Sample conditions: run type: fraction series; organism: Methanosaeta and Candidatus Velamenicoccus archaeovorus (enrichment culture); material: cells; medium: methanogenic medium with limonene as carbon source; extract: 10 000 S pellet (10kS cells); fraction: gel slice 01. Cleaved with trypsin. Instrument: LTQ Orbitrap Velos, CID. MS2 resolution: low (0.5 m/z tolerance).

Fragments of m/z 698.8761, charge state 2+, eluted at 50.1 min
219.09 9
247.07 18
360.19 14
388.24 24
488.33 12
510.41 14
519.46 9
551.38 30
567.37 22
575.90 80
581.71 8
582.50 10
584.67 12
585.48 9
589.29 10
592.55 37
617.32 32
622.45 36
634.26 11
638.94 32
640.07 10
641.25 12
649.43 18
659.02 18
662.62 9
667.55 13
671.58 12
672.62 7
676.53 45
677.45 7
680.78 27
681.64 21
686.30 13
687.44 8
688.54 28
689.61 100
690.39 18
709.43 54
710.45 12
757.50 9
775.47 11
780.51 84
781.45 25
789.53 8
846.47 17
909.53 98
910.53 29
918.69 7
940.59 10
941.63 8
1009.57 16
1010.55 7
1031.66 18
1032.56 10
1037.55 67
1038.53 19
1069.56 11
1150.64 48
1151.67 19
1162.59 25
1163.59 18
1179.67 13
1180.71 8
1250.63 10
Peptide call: VFLQEASAYGLAK
How sure: 99%
Bond coverage: 11 of 12 | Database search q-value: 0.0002
Identified fragments: {"prec-H2O^2": 689.61, "y9": 909.53, "y8": 780.51, "y11^2": 575.90, "y10": 1037.55, "y7": 709.43, "y11": 1150.64, "y6": 622.45, "b5": 617.32, "y5": 551.38, "y9 M+1": 910.53, "b6": 688.54, "b11-NH3": 1162.59, "y8 M+1": 781.45, "y4": 388.24, "y10 M+1": 1038.53, "y11 M+1": 1151.67, "b11-NH3 M+1": 1163.59, "y12^2": 649.43, "b2": 247.07, "b8": 846.47, "b9": 1009.57, "b3": 360.19, "b11": 1179.67, "y7 M+1": 710.45, "b4": 488.33, "b7": 775.47, "b12": 1250.63, "a5": 589.29, "y10^2": 519.46, "b7-H2O": 757.50, "b11 M+1": 1180.71, "b9 M+1": 1010.55}